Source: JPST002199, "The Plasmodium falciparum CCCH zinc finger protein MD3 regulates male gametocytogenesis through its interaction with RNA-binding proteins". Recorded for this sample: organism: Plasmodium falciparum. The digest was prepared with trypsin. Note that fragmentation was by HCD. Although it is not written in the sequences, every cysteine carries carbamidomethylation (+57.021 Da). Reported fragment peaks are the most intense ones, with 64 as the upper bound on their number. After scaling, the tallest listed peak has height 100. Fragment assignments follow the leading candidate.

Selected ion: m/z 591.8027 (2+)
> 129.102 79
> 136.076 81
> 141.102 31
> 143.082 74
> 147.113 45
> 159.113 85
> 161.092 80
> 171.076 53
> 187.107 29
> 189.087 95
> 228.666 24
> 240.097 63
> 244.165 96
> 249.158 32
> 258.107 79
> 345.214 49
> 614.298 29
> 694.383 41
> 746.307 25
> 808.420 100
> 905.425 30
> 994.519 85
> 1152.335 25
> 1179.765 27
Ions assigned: 147.11 [y(1) +K] | 244.17 [y(2) +P] | 345.21 [y(3) +T] | 694.38 [y(6) +TTF] | 808.42 [y(7) +N] | 994.52 [y(9) +SV] | 189.09 [b(2) +ST] | 129.10 [y(1)-H2O] | 171.08 [b(2)-H2O] | 258.11 [b(3)-H2O] | 161.09 [a(2)] | 159.11 [internal SV-CO] | 187.11 [internal SV]
Best match: STSVNTTFTPK
Est. probability: 99%
Modifications: none; Chemical formula: C51H83N13O19; Monoisotopic mass: 1181.5928 Da; Error: -1.7 ppm; Cleavages seen: 6 of 10; Observed mass: 1181.591 Da